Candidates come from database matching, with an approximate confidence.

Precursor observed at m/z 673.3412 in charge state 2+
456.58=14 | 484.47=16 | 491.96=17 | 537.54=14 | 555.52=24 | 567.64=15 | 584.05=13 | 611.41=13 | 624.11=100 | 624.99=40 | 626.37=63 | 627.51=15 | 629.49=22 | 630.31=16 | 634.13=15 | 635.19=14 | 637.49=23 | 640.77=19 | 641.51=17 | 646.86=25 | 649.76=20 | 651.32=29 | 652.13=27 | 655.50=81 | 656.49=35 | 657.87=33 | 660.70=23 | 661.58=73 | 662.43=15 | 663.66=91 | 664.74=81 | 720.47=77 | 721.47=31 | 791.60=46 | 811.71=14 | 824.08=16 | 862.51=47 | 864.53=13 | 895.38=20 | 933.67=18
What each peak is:
- y6, 663.66
- y7 +G, 720.47
- y8 +A, 791.60
- y9 +A, 862.51
- y10 +A, 933.67
- y12^2+ +EA, 567.64
- y13^2+ +L, 624.11
- b5, 484.47
- b6 +A, 555.52
- b7 +A, 626.37
- b9 +GQ, 811.71
- b6-H2O, 537.54
- a5, 456.58
- b7 isotope, 627.51
- y7 isotope, 721.47
Proposed peptide: VLEAAAAGQESSGR (99%)
Monoisotopic mass: 1344.6634 Da | Backbone bonds with an ion: 8 of 13 | Measured neutral mass: 1344.668 Da | Order taken from the database: E3-A4, E10-R14

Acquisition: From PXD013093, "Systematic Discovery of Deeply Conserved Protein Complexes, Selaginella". Sample species: Selaginella moellendorffii. Conditions of this sample: run type: fraction series; material: green tissue; extract: native protein extract, size exclusion chromatography; fraction: SEC fraction 05. Digestion protease: trypsin. The data come from Orbitrap Fusion Lumos. Fragment tolerance: 0.5 m/z.